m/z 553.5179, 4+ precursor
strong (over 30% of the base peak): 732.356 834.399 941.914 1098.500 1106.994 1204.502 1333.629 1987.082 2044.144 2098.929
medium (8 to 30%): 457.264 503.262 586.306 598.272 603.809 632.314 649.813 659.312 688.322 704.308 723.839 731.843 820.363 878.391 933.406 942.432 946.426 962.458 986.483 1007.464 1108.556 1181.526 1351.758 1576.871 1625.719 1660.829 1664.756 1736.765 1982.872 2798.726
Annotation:
632.31: y5
731.84: y13 2+
732.36: b6-NH3
834.40: y7
933.41: y16-NH3 2+
941.91: y16 2+
962.46: y8
1007.46: b8
1333.63: y12
1625.72: y14
1736.77: y15-H2O
Ranking:
  ISKQEYEEGGKQCVERKCP (fairly high)
Modifications: none
Precursor error: -1.6 ppm
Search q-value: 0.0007
Stretches of unproven order: I1-K3, Q4-E5, G9-K11, C13-V14, E15-P19

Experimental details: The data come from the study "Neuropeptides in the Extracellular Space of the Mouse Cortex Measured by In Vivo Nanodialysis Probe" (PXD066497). Sample: Mus musculus. Neuropeptides in the extracellular space of mouse primary somatosensory cortex were sampled in vivo with a membrane-free silicon nanodialysis probe and analysed by LC-MS (DDA-PASEF discovery, PRM-PASEF targeted). Somatosensory cortex tissue extracts were analysed by DDA to build a spectral library and to compare peptides with local mRNA expression. Undigested sample; no protease applied. Spectra were acquired on timsTOF Pro.